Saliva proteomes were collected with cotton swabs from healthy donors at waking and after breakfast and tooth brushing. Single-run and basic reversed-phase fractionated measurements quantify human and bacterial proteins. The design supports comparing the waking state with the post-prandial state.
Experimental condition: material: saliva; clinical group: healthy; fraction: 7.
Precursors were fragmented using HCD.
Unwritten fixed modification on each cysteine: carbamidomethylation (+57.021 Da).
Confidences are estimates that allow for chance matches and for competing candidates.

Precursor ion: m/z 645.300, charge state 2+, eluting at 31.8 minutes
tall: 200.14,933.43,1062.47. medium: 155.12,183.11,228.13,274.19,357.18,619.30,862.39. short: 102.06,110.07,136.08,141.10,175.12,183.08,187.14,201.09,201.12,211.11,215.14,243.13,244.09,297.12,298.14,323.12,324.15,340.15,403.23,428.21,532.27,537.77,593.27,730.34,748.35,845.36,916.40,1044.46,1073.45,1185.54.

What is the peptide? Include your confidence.
NIEANESEEVR, confident, 99%

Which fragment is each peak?
102.06 -> Imm-E, 175.12 -> y1, 183.08 -> int. EA-H2O, 200.14 -> a2, 201.09 -> int. EA, 211.11 -> b2-NH3, 215.14 -> int. IE-CO, 228.13 -> b2, 243.13 -> int. IE, 244.09 -> int. NE, 274.19 -> y2, 340.15 -> b3-NH3, 357.18 -> b3, 403.23 -> y3, 428.21 -> b4, 532.27 -> y4, 619.30 -> y5, 730.34 -> y6-H2O, 748.35 -> y6, 845.36 -> y7-NH3, 862.39 -> y7, 916.40 -> y8-NH3, 933.43 -> y8, 1044.46 -> y9-H2O, 1062.47 -> y9

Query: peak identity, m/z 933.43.
The signal at m/z 933.43 is annotated y8: the last 8 residues (ANESEEVR), charge 1+.

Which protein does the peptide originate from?
Calpain small subunit 1 (CAPNS1, P04632), residues 89 to 99.

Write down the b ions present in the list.
b2, b3 and b4.